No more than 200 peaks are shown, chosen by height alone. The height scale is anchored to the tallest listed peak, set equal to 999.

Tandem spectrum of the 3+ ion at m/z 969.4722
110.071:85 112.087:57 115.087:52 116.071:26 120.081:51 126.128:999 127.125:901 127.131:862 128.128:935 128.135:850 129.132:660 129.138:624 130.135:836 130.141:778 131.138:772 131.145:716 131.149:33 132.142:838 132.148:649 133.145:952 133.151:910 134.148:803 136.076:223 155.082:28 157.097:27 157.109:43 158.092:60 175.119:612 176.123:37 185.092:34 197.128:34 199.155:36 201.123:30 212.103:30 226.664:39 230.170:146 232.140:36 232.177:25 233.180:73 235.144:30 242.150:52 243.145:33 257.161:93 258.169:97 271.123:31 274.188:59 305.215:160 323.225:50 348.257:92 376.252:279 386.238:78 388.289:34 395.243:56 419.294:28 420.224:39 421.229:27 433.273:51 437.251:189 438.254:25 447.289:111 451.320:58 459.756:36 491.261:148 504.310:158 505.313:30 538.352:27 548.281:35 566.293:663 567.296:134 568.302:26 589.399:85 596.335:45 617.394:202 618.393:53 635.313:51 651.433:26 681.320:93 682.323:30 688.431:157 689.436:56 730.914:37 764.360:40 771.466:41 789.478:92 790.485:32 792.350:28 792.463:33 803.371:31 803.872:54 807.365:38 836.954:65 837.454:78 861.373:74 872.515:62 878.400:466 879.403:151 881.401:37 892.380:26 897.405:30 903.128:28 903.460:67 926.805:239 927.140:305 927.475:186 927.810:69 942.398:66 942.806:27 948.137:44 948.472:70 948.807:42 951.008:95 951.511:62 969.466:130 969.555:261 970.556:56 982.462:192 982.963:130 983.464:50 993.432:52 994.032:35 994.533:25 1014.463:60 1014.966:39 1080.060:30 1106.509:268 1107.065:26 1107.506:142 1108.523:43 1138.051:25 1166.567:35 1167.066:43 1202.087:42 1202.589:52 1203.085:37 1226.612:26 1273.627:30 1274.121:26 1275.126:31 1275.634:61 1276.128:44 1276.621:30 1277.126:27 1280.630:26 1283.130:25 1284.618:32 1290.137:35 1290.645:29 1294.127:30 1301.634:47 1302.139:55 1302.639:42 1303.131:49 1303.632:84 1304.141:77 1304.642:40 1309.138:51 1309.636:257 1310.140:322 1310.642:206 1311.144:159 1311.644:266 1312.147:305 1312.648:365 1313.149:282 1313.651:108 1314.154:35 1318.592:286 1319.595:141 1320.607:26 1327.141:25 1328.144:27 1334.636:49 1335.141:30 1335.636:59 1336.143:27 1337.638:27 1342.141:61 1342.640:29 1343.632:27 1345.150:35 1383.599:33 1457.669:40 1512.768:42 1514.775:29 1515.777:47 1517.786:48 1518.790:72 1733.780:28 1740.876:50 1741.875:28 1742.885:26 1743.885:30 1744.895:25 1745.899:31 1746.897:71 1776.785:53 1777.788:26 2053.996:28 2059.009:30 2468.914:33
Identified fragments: tag reporter = 126.128; tag reporter = 133.145; tag reporter = 128.128; tag reporter = 133.151; tag reporter = 127.125; tag reporter = 127.131; tag reporter = 128.135; tag reporter = 132.142; tag reporter = 130.135; tag reporter = 134.148; tag reporter = 130.141; tag reporter = 131.138; tag reporter = 131.145; y4 = 566.293; tag reporter = 129.132; tag reporter = 132.148; tag reporter = 129.138; y1 = 175.119; y7-CH4SO = 878.400; y11-CH4SO = 1318.592; b1 = 376.252; y9-CH4SO = 1106.509; imm. Y = 136.076; b4 = 617.394; y3 = 437.251; whole tag = 305.215; b3 = 504.310; b5 = 688.431; y7-CH4SO 13C = 879.403; y9-CH4SO 13C = 1107.506; y11-CH4SO 13C = 1319.595; y4 13C = 567.296; parent+++ = 969.466; b2 = 447.289; y5 = 681.320; y2-NH3 = 257.161; a1 = 348.257; b6 = 789.478; a4 = 589.399; parent-CH4SO+++ 13C = 948.472; y7 = 942.398; b7-CH4SO = 872.515; y1-NH3 = 158.092; y2 = 274.188; imm. R-NH3 = 112.087; b5 13C = 689.436; b4 13C = 618.393; AGL internal = 242.150; y8-CH4SO = 993.432; parent-CH4SO+++ = 948.137; y1-H2O = 157.109; parent-CH4SO+++ 13C2 = 948.807; b6-H2O = 771.466; y6-CH4SO = 764.360; y3-NH3 = 420.224; y1 13C = 176.123; y4-H2O = 548.281; tag reporter = 131.149; b6 13C = 790.485; y5 13C = 682.323; b3 13C = 505.313; a2 = 419.294; y4 13C2 = 568.302; y11-CH4SO 13C2 = 1320.607; y3 13C = 438.254
Interpretation: [+304.2071]-AAGLATM[+15.9949]ISTMRPDIDNM[+15.9949]DEYVR
Confidence in the match: possible
Lower-ranked matches: [+304.2071]-AAGLATMISTM[+15.9949]RPDIDNM[+15.9949]DEYVR [possible]
Same sequence; the site is what is uncertain.
Protein: Splicing factor 3B subunit 1 (SF3B1, O75533) | Location: 603-625 | Protein's organism: Homo sapiens | Neutral mass: 2905.395 Da

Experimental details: Sample: Homo sapiens. The sample: strain: LNCaP; material: nuclear lysate. For digestion, trypsin was used. Acquisition: HCD on Orbitrap Exploris 480.